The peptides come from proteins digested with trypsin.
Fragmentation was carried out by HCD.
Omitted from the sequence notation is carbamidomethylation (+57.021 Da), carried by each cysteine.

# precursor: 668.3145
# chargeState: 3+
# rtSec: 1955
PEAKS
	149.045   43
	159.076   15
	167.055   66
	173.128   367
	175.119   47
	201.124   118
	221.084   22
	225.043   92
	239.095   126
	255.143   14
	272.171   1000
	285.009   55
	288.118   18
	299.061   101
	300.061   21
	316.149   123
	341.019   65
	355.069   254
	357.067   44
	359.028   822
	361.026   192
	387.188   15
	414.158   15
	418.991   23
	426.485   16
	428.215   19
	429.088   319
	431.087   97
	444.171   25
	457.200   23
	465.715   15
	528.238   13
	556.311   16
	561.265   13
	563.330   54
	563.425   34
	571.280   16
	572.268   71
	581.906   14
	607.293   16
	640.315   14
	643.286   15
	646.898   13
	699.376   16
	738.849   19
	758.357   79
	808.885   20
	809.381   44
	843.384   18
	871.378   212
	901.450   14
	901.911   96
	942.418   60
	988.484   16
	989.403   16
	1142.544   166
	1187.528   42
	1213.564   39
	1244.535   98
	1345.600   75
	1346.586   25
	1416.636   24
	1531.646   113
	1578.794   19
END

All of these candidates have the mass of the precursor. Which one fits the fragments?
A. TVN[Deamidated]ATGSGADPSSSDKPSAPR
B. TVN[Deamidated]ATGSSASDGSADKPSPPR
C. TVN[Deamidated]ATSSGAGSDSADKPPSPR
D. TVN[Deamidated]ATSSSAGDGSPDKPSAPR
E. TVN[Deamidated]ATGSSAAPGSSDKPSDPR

The answer is E, TVN[Deamidated]ATGSSAAPGSSDKPSDPR.

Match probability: 0.99
Fragment matches: 173.13 -> a2 | 175.12 -> y1 | 201.12 -> b2 | 255.14 -> y2-NH3 | 272.17 -> y2 | 288.12 -> internal-N[Deamidated]AT | 316.15 -> b3 | 387.19 -> b4 | 428.22 -> internal-SDKP | 444.17 -> internal-PGSSD | 457.20 -> y4-NH3 | 528.24 -> b6-NH3 | 571.28 -> y5 | 572.27 -> internal-PGSSDK | 607.29 -> y12++ | 699.38 -> y6 | 758.36 -> y16++ | 808.89 -> b18++ | 843.38 -> b10-H2O | 901.45 -> y8 | 901.91 -> y19++ | 988.48 -> y9 | 1142.54 -> y11 | 1213.56 -> y12